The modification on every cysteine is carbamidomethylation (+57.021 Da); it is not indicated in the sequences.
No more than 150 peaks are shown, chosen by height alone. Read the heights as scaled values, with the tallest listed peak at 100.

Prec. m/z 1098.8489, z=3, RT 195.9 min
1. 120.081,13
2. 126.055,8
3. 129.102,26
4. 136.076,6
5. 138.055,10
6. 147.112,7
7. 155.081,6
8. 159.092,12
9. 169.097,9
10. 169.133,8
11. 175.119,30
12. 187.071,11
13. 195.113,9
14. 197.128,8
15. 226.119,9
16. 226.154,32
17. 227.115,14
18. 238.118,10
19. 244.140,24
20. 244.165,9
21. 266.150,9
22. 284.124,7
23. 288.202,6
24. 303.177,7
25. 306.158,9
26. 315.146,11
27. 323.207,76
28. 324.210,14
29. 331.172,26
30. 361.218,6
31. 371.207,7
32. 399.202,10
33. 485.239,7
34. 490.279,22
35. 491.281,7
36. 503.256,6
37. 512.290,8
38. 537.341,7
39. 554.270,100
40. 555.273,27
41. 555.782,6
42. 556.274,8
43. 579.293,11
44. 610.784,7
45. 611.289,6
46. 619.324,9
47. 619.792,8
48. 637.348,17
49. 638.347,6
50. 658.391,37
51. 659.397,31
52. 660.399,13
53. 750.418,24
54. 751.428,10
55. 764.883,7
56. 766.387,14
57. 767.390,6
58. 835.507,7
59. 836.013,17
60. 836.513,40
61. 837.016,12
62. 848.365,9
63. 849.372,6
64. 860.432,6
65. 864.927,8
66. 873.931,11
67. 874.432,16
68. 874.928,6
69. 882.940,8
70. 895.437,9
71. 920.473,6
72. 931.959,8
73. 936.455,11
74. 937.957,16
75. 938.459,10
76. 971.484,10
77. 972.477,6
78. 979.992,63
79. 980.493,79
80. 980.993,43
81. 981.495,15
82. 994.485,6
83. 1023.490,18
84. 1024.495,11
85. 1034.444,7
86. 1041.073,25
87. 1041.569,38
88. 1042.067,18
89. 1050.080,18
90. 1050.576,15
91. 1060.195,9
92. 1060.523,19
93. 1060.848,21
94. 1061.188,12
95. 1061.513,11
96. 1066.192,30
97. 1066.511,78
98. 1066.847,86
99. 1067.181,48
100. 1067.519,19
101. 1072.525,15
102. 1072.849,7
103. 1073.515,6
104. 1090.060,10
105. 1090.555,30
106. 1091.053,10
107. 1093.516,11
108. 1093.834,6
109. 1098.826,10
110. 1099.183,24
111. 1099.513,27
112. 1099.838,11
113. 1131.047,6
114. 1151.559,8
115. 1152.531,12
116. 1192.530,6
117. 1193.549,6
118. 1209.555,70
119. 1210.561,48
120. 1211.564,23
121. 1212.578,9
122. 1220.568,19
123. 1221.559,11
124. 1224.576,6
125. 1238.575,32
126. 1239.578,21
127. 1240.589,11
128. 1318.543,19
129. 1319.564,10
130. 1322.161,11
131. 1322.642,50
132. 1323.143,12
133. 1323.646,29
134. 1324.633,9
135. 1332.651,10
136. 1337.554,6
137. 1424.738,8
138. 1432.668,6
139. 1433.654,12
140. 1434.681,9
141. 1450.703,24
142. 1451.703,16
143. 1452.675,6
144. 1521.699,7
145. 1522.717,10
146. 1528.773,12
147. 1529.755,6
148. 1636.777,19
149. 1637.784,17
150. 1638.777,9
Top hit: SRSPGS[Phospho]PVGEGTGSPPKWQIGEQEFEALMR
Certainty: probable
Close rivals: none
Modified residues: phosphorylation on S6
Chemical formula: C139H217N40O49PS
Calculated mass: 3293.5176 Da
Mass error: +2.2 ppm
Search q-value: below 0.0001
Protein: Alpha-adducin (ADD1, P35611)
Protein positions: 353-382
Residues whose order the peaks leave open: S1-R2, P4-G5, P7-V8, G9-E10, G11-S14, A27-L28
Identified fragments: 175.119 [y(1)]; 306.158 [y(2)]; 490.279 [y(4)]; 619.324 [y(5)]; 766.387 [y(6)]; 895.437 [y(7)]; 1023.490 [y(8)]; 1152.531 [y(9)]; 1209.555 [y(10)]; 1322.642 [y(11)]; 1450.703 [y(12)]; 1636.777 [y(13)]; 882.940 [y(14)(2+)]; 979.992 [y(16)(2+)]; 1131.047 [y(20)(2+)]; 1322.161 [y(24)(2+)]; 244.140 [b(2)]; 331.172 [b(3)]; 485.239 [b(5)]; 848.365 [b(8)]; 1192.530 [y(10)-NH3]; 1433.654 [y(12)-NH3]; 874.432 [y(14)-NH3(2+)]; 971.484 [y(16)-NH3(2+)]; 227.115 [b(2)-NH3]; 554.270 [b(6)-H3PO4]; 936.455 [b(10)-H3PO4]; 1238.575 [b(14)-H3PO4]; 1318.543 [b(14)-H2O]; 619.792 [b(14)-H3PO4(2+)]; 1432.668 [b(16)-H3PO4]; 873.931 [b(18)-H3PO4(2+)]; 937.957 [b(19)-H3PO4(2+)]; 303.177 [a(3)]; 1066.192 [precursor-H3PO4(3+)]; 155.081 [int PG]; 169.133 [int PV-CO]; 187.071 [int GE]; 195.113 [int PP]; 197.128 [int PV]; 226.154 [int PK]; 315.146 [int WQ]; 323.207 [int PPK]; 637.348 [int PPKWQ]; 120.081 [imm F]; 159.092 [imm W]; 324.210 [int PPK+i]; 491.281 [y(4)+i]; 555.273 [b(6)-H3PO4+i]; 556.274 [b(6)-H3PO4+2i]; 638.347 [int PPKWQ+i]; 767.390 [y(6)+i]; 849.372 [b(8)+i]; 874.928 [y(14)-NH3(2+)+i]; 938.459 [b(19)-H3PO4(2+)+i]; 980.493 [y(16)(2+)+i]; 980.993 [y(16)(2+)+2i]; 981.495 [y(16)(2+)+3i]; 1024.495 [y(8)+i]; 1210.561 [y(10)+i]; 1211.564 [y(10)+2i]; 1239.578 [b(14)-H3PO4+i]; 1240.589 [b(14)-H3PO4+2i]; 1323.646 [y(11)+i]; 1451.703 [y(12)+i]; 1637.784 [y(13)+i]; 1638.777 [y(13)+2i]

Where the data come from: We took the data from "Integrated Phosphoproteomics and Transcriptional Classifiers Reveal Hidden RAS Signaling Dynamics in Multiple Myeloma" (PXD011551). Sample origin: Homo sapiens. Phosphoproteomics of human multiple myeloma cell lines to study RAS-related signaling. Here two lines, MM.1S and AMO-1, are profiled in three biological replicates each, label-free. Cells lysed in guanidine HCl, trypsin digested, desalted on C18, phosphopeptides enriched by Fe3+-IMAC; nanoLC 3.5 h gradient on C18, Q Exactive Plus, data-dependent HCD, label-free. The sample: health: multiple myeloma; strain: AMO-1; extract: phosphopeptide enrichment (Fe3+-IMAC). Proteins were digested with trypsin. MS/MS on Q Exactive Plus, fragmentation by HCD.